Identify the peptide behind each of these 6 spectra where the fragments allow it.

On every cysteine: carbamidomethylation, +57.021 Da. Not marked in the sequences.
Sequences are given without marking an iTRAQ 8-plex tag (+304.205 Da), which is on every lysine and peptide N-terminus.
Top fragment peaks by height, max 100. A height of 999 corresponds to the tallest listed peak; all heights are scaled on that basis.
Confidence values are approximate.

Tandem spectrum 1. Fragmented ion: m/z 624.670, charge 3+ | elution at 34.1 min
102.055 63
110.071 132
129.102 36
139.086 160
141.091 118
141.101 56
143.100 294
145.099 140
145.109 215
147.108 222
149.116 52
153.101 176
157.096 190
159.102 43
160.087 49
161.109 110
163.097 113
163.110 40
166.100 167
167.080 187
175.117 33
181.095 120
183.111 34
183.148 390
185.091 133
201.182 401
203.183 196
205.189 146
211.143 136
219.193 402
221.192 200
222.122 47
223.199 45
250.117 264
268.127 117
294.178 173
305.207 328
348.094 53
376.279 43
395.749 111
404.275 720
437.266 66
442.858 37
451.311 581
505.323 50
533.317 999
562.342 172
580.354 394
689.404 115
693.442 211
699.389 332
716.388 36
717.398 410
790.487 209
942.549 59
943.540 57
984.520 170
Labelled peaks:
| m/z | ion |
|---|---|
| 102.055 | immonium E |
| 157.096 | int PS-CO |
| 167.080 | int PS-H2O |
| 183.148 | int PL-CO |
| 185.091 | int PS |
| 211.143 | int PL |
| 305.207 | tag ion |
| 376.279 | a1 |
| 395.749 | y4++ |
| 404.275 | b1 |
| 437.266 | y5-H3PO4++ |
| 451.311 | y1 |
| 505.323 | a2 |
| 533.317 | b2 |
| 562.342 | y2-H2O |
| 580.354 | y2 |
| 689.404 | a4 |
| 693.442 | y3 |
| 699.389 | b4-H2O |
| 717.398 | b4 |
| 790.487 | y4 |
| 984.520 | b7-H3PO4 |
Ranked matches: {"VEPSPST(ph)PLEK": 0.90, "VEPSPS(ph)TPLEK": 0.10}
Same sequence; the site is what is uncertain.
PTMs: phosphorylation on T7
Chemical formula: C66[13C]14H135N18[15N]2O28P
Bond coverage: 7 of 10
Protein: Signal recognition particle subunit SRP72 (Srp72, Q5BHY9)
Observed mass: 1870.988 Da

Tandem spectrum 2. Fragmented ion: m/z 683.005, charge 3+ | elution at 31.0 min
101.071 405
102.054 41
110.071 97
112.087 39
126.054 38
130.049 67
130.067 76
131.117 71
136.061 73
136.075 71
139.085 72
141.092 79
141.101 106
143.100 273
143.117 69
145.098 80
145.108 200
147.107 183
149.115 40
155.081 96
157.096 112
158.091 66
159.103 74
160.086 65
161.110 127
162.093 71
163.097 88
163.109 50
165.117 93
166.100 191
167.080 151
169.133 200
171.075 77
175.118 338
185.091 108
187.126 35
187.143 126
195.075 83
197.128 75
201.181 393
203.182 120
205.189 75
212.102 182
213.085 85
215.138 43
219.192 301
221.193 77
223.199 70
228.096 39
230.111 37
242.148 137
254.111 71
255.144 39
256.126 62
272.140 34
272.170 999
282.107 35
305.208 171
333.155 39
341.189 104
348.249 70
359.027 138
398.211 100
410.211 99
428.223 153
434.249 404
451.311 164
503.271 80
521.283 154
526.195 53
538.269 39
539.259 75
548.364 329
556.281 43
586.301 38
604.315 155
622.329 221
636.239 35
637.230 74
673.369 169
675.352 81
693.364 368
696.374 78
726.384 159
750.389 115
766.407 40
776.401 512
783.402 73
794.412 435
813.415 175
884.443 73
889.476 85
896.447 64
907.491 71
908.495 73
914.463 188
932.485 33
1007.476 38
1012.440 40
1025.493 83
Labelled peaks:
| m/z | ion |
|---|---|
| 101.071 | immonium Q |
| 102.054 | immonium E |
| 112.087 | immonium R-NH3 |
| 158.091 | y1-NH3 |
| 175.118 | y1 |
| 255.144 | y2-NH3 |
| 272.170 | y2 |
| 305.208 | tag ion |
| 341.189 | y3-H3PO4 |
| 428.223 | y4-H3PO4 |
| 434.249 | b1 |
| 503.271 | b2-H2O |
| 521.283 | b2 |
| 526.195 | y4 |
| 556.281 | y5-H3PO4 |
| 604.315 | b3-H2O |
| 622.329 | b3 |
| 636.239 | y5-H2O |
| 637.230 | y5-NH3 |
| 675.352 | b4-H2O |
| 693.364 | b4 |
| 726.384 | y7-H3PO4 |
| 776.401 | b5-H2O |
| 794.412 | b5 |
| 813.415 | y8-H3PO4 |
| 889.476 | b6-H2O |
| 907.491 | b6 |
| 908.495 | b6 isotope |
| 914.463 | y9-H3PO4 |
| 1012.440 | y9 |
Ranked matches: {"ESTATIQTSGLQSS(ph)PR": 0.98}
PTMs: phosphorylation on S14
Chemical formula: C74[13C]7H140N24[15N]O34P
Bond coverage: 10 of 15
Observed mass: 2045.993 Da

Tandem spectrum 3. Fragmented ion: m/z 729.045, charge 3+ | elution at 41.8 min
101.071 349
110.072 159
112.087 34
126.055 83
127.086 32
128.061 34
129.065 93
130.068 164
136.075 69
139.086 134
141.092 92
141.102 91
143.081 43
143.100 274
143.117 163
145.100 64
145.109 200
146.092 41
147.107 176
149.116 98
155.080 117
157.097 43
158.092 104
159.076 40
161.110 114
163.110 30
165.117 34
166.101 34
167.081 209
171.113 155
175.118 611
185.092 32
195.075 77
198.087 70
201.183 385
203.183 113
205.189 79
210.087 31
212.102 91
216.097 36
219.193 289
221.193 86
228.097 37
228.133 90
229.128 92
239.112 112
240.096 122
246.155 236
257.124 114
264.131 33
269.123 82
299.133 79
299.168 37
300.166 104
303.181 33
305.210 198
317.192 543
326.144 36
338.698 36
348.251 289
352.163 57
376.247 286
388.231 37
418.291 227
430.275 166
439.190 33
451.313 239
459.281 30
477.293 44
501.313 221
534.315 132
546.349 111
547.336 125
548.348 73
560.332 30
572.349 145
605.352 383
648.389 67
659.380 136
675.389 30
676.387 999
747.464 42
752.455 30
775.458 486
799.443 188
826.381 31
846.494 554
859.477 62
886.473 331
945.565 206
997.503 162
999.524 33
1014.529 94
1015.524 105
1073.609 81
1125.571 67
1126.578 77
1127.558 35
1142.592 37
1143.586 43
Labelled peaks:
| m/z | ion |
|---|---|
| 101.071 | immonium Q |
| 112.087 | immonium R-NH3 |
| 129.065 | int GA |
| 143.081 | int AA |
| 143.117 | int AV-CO |
| 158.092 | y1-NH3 |
| 159.076 | int TG |
| 171.113 | int AV |
| 175.118 | y1 |
| 198.087 | int QS-H2O |
| 216.097 | int QS |
| 228.133 | int VQ |
| 229.128 | y2-NH3 |
| 246.155 | y2 |
| 257.124 | int QQ |
| 299.168 | int AVQ |
| 300.166 | y3-NH3 |
| 305.210 | tag ion |
| 317.192 | y3 |
| 348.251 | a1 |
| 376.247 | b1 |
| 430.275 | y4 |
| 459.281 | b2-H2O |
| 477.293 | b2 |
| 501.313 | y5 |
| 534.315 | b3 |
| 572.349 | y6 |
| 605.352 | b4 |
| 659.380 | y7 |
| 676.387 | b5 |
| 747.464 | a6 |
| 775.458 | b6 |
| 799.443 | y9-H3PO4 |
| 826.381 | y8 |
| 846.494 | b7 |
| 886.473 | y10-H3PO4 |
| 945.565 | b8 |
| 1014.529 | y11-H3PO4 |
| 1015.524 | y11-H3PO4 isotope |
| 1073.609 | b9 |
| 1142.592 | y12-H3PO4 |
| 1143.586 | y12-H3PO4 isotope |
Ranked matches: {"ATGAAVAVQQSAS(ph)SAAIAAR": 0.95}
PTMs: phosphorylation on S13
Chemical formula: C81[13C]7H154N28[15N]O33P
Bond coverage: 17 of 19
Protein: AT24577p1 (CG31952-RA, H1UUR2)
Observed mass: 2184.113 Da

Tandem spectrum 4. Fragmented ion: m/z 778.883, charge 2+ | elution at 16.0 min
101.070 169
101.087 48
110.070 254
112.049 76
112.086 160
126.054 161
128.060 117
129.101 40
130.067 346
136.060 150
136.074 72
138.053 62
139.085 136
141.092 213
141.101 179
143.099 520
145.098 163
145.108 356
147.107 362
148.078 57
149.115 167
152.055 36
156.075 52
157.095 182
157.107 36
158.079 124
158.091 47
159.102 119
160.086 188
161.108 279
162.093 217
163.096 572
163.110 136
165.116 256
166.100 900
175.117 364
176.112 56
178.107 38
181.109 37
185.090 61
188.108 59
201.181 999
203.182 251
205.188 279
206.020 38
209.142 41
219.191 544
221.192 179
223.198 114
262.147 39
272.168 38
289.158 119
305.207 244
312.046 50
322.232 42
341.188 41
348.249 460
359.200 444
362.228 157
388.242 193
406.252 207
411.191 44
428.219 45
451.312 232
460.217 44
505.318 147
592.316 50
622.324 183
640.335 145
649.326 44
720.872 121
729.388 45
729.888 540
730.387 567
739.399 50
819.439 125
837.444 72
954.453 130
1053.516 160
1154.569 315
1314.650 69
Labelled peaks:
| m/z | ion |
|---|---|
| 112.086 | immonium R-NH3 |
| 157.107 | y1-H2O |
| 158.091 | y1-NH3 |
| 175.117 | y1 |
| 262.147 | y2 |
| 341.188 | y3-H2O |
| 359.200 | y3 |
| 406.252 | b1 |
| 428.219 | y4-H3PO4 |
| 622.324 | y6-H3PO4 |
| 729.888 | precursor-H3PO4++ |
| 730.387 | precursor-H3PO4++ isotope |
| 819.439 | b6-H2O |
| 954.453 | y10-H3PO4 |
| 1053.516 | y11-H3PO4 |
Ranked matches: {"TVGSSTPPS(ph)PSR": 0.75, "TVGSST(ph)PPSPSR": 0.10, "TVGSS(ph)TPPSPSR": 0.05, "TVGS(ph)STPPSPSR": 0.05}
Same sequence; the site is what is uncertain.
Protein: Polycystic kidney disease 2 protein (pkd2, A0A223LN64)
Observed mass: 1555.751 Da

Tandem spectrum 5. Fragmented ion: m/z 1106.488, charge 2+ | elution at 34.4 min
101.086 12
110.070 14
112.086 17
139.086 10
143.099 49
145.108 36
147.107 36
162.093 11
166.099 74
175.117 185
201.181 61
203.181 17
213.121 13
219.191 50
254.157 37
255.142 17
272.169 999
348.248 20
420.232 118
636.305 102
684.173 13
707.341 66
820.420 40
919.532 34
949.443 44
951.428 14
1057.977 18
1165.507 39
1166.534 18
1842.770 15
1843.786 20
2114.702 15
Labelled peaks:
| m/z | ion |
|---|---|
| 110.070 | immonium H |
| 112.086 | immonium R-NH3 |
| 175.117 | y1 |
| 254.157 | y2-H2O |
| 255.142 | y2-NH3 |
| 272.169 | y2 |
| 420.232 | b1 |
| 636.305 | b3 |
| 707.341 | b4 |
| 820.420 | b5 |
| 949.443 | y8-H3PO4 |
| 1165.507 | y10-H3PO4 |
| 1842.770 | b14-H3PO4 |
| 1843.786 | b14-H3PO4 isotope |
Ranked matches: {"DTDAIETDIS(ph)NEHDPR": 0.85, "DTDAIET(ph)DISNEHDPR": 0.10}
Same sequence; the site is what is uncertain.
PTMs: phosphorylation on S10
Chemical formula: C80[13C]7H139N25[15N]O39P
Bond coverage: 6 of 15
Protein: IP12247p (CT41369, Q9VX70)
Observed mass: 2210.961 Da

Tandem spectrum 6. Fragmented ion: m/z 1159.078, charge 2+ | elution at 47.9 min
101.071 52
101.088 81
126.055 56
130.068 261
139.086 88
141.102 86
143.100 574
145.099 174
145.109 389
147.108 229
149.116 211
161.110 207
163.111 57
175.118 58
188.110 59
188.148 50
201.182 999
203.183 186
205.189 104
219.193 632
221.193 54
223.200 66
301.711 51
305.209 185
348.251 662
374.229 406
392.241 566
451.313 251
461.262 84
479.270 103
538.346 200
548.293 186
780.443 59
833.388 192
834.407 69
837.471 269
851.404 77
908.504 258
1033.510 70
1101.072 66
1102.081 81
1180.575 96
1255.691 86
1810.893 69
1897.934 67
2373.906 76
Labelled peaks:
| m/z | ion |
|---|---|
| 101.071 | immonium Q |
| 305.209 | tag ion |
| 392.241 | b1 |
| 451.313 | y1 |
| 461.262 | b2-H2O |
| 479.270 | b2 |
| 538.346 | y2 |
| 548.293 | b3-H3PO4 |
| 780.443 | y4 |
| 837.471 | y5 |
| 851.404 | b6-H3PO4 |
| 908.504 | y6 |
| 1255.691 | y9 |
Ranked matches: {"SSS(ph)TSDLSFIAGNQSK": 0.60, "SSSTS(ph)DLSFIAGNQSK": 0.20, "SSST(ph)SDLSFIAGNQSK": 0.15}
Same sequence; the site is what is uncertain.
Protein: Sodium chloride cotransporter 69, isoform C (Ncc69, M9PCA7)
Observed mass: 2316.141 Da

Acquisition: Organism(s): Drosophila melanogaster. The study asks how Wolbachia (wMel) infection changes the phosphoproteome of the male reproductive system of Drosophila melanogaster, in relation to spermatogenesis. Male reproductive systems from Wolbachia-infected flies and uninfected (Wolbachia-free) flies were compared in three biological replicates each using iTRAQ labelling and phosphopeptide enrichment. Conditions of this sample: material: male reproductive system (testis, accessory gland, ejaculatory duct, ejaculatory bulb); extract: TiO2 phosphopeptide enrichment; mixed conditions: Wolbachia wMel-infected and uninfected males, 3 replicates each. Proteins were cut into peptides with trypsin. Run on Q Exactive HF, fragmented with HCD.